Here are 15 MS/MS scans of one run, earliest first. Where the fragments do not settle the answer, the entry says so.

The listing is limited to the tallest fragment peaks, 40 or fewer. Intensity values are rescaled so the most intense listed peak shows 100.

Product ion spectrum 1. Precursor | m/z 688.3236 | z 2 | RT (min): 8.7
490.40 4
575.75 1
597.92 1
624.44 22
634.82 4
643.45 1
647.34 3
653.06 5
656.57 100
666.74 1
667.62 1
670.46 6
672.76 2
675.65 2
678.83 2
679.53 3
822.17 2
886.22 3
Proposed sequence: (tmt)-M(ox)SC(cam)M(ox)DNK(tmt), probability 90%
Assigned peaks:
  624.44 b3
  490.40 y2
  679.53 precursor-18^2
  886.22 b5

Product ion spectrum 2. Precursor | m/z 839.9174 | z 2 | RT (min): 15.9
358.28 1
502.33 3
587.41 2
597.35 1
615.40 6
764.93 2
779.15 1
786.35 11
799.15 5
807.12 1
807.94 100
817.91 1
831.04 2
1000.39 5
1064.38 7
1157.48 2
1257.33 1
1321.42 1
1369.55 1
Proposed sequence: (tmt)-QGSIPSTQEM(ox)EAR, probability 90%
Assigned peaks:
  1064.38 y9
  615.40 b4
  799.15 b6
  1000.39 a8
  502.33 b3
  587.41 a4
  831.04 precursor-18^2
  1157.48 b9
  597.35 b4-18

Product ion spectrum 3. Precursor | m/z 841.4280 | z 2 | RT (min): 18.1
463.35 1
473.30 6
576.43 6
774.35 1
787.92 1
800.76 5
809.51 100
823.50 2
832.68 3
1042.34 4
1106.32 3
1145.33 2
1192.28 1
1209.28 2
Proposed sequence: (tmt)-GADQNEM(ox)DISK(tmt), probability 90%
Assigned peaks:
  576.43 y3
  473.30 b3
  832.68 precursor-18^2
  1106.32 b8
  463.35 y2

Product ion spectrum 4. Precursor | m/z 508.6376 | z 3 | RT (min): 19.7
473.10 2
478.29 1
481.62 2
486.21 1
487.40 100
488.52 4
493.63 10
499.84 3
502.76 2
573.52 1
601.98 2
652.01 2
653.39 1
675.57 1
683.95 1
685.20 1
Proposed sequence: (tmt)-K(tmt)LTGSTVGM(ox)R, probability 90%
Assigned peaks:
  502.76 precursor-18^3

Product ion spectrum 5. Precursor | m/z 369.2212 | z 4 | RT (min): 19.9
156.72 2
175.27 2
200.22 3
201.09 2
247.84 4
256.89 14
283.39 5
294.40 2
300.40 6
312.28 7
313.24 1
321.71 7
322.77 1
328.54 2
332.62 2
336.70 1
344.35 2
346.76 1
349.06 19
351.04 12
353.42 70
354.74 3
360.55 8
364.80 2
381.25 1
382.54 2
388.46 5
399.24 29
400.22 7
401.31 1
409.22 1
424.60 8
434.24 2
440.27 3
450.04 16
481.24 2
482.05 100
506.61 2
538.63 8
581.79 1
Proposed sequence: (tmt)-K(tmt)LM(ox)DLSHR, probability 99%
Assigned peaks:
  482.05 b4^2
  399.24 y3
  256.89 y4^2
  351.04 b2^2
  424.60 b3^2
  538.63 b5^2
  400.22 y3 iso1
  312.28 y2
  200.22 y3^2
  156.72 y2^2

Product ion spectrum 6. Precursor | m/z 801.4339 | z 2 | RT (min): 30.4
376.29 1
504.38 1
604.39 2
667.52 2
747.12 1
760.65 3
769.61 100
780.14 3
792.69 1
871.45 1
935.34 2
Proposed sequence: (tmt)-ASSEM(ox)ALYQK(tmt), probability 90%
Assigned peaks:
  667.52 y3
  504.38 y2
  376.29 y1

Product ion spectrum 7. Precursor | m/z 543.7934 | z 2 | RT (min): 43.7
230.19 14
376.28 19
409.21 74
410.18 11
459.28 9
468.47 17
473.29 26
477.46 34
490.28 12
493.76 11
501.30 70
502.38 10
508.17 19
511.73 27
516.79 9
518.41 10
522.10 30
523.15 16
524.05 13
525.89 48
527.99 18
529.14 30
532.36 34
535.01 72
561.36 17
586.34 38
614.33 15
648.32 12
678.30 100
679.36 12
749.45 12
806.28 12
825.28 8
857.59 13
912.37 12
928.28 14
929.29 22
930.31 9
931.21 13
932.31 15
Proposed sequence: (tmt)-YGIDFSR, probability 95%
Assigned peaks:
  678.30 b4
  409.21 y3
  535.01 precursor-18^2
  679.36 b4 iso1
  912.37 b6
  410.18 y3 iso1
  825.28 b5

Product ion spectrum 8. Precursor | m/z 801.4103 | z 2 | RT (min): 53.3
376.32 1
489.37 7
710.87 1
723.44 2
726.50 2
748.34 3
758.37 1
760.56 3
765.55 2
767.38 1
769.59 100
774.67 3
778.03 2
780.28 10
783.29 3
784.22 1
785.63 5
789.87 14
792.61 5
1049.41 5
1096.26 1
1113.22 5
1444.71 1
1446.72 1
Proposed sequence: (tmt)-M(ox)EC(cam)FNADLK(tmt), probability 90%
Assigned peaks:
  789.87 y5
  489.37 y2
  792.61 precursor-18^2
  1113.22 b7
  376.32 y1

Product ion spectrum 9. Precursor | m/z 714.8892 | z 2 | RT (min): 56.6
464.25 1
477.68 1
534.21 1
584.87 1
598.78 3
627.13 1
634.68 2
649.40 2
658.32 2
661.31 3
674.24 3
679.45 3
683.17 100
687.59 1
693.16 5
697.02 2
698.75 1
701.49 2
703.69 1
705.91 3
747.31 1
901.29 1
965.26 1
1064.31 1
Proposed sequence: (tmt)-AYGILM(ox)ATTSR, probability 90%
Assigned peaks:
  705.91 precursor-18^2

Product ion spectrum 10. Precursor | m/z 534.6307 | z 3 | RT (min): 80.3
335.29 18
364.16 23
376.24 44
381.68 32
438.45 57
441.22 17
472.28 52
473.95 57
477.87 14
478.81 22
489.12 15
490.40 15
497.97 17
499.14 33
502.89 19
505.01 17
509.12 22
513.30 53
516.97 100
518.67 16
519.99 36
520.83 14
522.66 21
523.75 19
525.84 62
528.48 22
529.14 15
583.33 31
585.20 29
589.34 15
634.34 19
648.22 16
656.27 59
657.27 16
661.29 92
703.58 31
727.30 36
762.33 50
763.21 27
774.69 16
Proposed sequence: (tmt)-YAALNLAALHC(cam)R, probability 99%
Assigned peaks:
  656.27 y5
  473.95 b7^2
  438.45 b6^2
  472.28 y3
  762.33 b5
  727.30 y6
  585.20 y4
  763.21 b5 iso1
  364.16 y6^2
  634.34 b10^2
  657.27 y5 iso1
  477.87 y8^2

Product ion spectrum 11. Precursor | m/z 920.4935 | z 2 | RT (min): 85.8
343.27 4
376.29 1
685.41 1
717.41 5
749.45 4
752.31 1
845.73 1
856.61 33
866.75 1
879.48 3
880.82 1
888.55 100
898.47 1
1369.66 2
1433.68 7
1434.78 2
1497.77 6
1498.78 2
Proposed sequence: (tmt)-LPLM(ox)EC(cam)VQM(ox)TK(tmt), probability 90%
Assigned peaks:
  1497.77 y10
  343.27 b1
  749.45 y10^2
  1498.78 y10 iso1
  376.29 y1

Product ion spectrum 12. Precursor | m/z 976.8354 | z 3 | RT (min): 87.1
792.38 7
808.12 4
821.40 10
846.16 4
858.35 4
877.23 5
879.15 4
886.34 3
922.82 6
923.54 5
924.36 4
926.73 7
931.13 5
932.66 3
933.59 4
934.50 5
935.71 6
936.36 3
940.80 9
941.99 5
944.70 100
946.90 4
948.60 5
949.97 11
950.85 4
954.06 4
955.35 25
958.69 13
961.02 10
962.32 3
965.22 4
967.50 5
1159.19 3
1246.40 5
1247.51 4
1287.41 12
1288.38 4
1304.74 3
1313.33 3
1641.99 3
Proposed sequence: (tmt)-AEAGADTVGSAQPQAVANSQSETLLGAR, probability 60%
Assigned peaks:
  944.70 b8
  955.35 y19-18^2
  1287.41 b12
  821.40 y16^2
  792.38 b15^2
  934.50 b18^2
  1246.40 y12
  1288.38 b12 iso1
  1247.51 y12 iso1
  846.16 y8

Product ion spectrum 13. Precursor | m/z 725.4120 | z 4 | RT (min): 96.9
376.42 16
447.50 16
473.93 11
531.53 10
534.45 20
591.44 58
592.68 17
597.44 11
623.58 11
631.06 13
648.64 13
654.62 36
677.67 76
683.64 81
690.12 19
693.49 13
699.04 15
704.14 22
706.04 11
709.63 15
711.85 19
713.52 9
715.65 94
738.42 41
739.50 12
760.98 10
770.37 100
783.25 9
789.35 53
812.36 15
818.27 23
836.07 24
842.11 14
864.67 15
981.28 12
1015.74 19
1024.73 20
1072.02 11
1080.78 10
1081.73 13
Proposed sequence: (tmt)-K(tmt)EDDDK(tmt)ELQTASIFGSAK(tmt), probability 99%
Assigned peaks:
  770.37 b14^3
  683.64 b12^3
  591.44 y4
  789.35 b15^3
  738.42 y5
  654.62 b11^3
  534.45 y3
  1024.73 b12^2
  1015.74 b12-18^2
  376.42 y1
  447.50 y2
  842.11 b17^3
  631.06 b10^3
  981.28 b11^2
  739.50 y5 iso1
  473.93 b4^2
  531.53 b5^2

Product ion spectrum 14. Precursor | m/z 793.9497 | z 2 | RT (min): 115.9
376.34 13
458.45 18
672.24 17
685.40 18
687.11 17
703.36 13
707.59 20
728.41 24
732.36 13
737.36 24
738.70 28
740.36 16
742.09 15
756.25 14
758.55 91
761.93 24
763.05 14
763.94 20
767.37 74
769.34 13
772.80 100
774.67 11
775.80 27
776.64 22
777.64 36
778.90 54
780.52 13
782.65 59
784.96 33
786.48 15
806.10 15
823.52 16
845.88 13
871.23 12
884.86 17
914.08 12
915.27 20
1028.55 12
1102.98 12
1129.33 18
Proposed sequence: (tmt)-LDSQLEILSPSR, probability 90%
Assigned peaks:
  784.96 precursor-18^2
  915.27 b6
  1129.33 y10
  672.24 y6
  786.48 b5
  769.34 b5-17
  1028.55 b7

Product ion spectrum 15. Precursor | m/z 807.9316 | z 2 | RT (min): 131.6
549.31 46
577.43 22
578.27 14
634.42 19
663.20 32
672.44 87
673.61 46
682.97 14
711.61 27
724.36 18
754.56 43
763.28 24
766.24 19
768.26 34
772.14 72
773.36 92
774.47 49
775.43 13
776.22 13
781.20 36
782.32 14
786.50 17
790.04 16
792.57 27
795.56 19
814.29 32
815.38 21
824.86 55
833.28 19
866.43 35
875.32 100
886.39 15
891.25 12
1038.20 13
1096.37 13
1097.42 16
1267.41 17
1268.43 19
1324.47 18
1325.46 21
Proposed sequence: (tmt)-SFLFVGC(cam)GETLR, probability 90%
Assigned peaks:
  549.31 a3
  792.57 y7
  577.43 b3
  795.56 a5
  724.36 b4
  1097.42 b8
  891.25 y8

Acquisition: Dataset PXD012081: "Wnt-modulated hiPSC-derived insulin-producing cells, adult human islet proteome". Species sampled: Homo sapiens. Protease: trypsin. The peptide ions were fragmented by CID; the mass spectrometer was Orbitrap Fusion. Fragments were measured at unit resolution, so match them within 0.5 m/z.